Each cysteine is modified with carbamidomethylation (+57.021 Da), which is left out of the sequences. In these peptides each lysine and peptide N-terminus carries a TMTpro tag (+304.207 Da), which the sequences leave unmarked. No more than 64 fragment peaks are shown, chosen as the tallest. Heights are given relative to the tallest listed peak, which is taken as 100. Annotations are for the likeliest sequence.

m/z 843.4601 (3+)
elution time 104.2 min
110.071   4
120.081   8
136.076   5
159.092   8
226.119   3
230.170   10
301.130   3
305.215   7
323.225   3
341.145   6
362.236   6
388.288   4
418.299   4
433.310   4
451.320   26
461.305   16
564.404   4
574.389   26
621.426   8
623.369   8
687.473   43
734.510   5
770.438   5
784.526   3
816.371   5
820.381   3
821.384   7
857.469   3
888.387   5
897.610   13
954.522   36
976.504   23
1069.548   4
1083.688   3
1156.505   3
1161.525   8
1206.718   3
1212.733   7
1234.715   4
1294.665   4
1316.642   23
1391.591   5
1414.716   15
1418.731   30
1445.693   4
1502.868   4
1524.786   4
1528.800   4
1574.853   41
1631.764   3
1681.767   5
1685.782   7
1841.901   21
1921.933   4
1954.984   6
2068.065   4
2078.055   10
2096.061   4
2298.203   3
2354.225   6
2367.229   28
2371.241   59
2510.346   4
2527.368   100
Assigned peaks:
451.320  y1 +K
623.369  y3 +GD
770.438  y4 +F
857.469  y5 +S
954.522  y6 +P
1069.548  y7 +D
1294.665  y9 +PQ
1445.693  y10 +E[+21.9819]
1631.764  y11 +W
1841.901  y13 +PI
1954.984  y14 +L
2068.065  y15 +I
362.236  b1 +G
461.305  b2 +V
574.389  b3 +I
687.473  b4 +L
784.526  b5 +P
897.610  b6 +I
1083.688  b7 +W
1234.715  b8 +E[+21.9819]
1574.853  b11 +PQD
2078.055  b16
433.310  a2
1206.718  a8
226.119  internal PQ
341.145  internal PQD
120.081  immonium F
159.092  immonium W
305.215  tag ion
Best hit: GVILPIWEPQDPSFGDK plus a sodium ion in place of a proton (+21.982 Da), site not determined
Estimated probability: 90%
From protein: Sodium/calcium exchanger 1 (Slc8a1, Q01728)
Position in protein: 55-71
Observed mass: 2527.358 Da

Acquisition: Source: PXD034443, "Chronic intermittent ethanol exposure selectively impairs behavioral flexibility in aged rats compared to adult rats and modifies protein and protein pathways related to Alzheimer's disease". In terms of species, the sample is from Rattus norvegicus. Conditions of this sample: material: hippocampus; time: young adult (8 weeks old at start); tmt mix: ethanol gavage and water gavage rats; fraction: 9. Protease for the digest: trypsin. Spectra were acquired on Q Exactive HF.